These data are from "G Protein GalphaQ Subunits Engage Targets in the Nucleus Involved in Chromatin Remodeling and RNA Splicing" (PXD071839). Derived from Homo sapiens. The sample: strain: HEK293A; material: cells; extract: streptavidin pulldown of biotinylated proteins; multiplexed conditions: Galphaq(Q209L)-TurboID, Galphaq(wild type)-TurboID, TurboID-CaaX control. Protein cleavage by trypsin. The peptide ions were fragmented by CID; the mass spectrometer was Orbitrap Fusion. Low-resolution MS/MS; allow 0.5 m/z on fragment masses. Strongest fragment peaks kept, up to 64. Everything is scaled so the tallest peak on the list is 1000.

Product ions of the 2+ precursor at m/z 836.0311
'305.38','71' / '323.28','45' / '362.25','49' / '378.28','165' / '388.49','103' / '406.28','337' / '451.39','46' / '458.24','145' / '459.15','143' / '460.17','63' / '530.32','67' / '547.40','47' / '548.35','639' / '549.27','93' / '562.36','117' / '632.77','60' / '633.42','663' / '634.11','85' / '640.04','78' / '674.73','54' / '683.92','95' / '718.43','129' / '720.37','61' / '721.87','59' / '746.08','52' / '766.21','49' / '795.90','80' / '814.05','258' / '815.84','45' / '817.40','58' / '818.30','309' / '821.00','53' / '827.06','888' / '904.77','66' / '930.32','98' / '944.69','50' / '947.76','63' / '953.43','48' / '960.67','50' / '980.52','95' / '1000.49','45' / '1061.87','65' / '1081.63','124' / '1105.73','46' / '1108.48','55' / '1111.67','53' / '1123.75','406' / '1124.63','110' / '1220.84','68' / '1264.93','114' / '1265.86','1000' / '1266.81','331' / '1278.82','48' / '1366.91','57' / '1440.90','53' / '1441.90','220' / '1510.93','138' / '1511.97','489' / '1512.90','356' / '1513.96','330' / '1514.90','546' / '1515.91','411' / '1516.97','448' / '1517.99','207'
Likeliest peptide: [+304.2071]-TPSTK[+304.2071]PK[+304.2071] (98%)
Modified residues: a TMTpro tag on the N-terminus, a TMTpro tag on K5 and a TMTpro tag on K7
Calculated monoisotopic mass: 1670.0548 Da
Matched intensity: 46%
Source protein: Cytospin-B (SPECC1, Q5M775)
Observed mass: 1670.048 Da
Assignments: y1 (451.39), y2 (548.35), y3 (980.52), y4 (1081.63), y6 (1265.86), y6²⁺ (633.42), b1 (406.28), b5 (1123.75), b6 (1220.84), y2-H2O (530.32), b5-H2O (1105.73), a1 (378.28), a3 (562.36), p-H2O²⁺ (827.06), y2 isotope (549.27), b5 isotope (1124.63), y6 isotope (1266.81)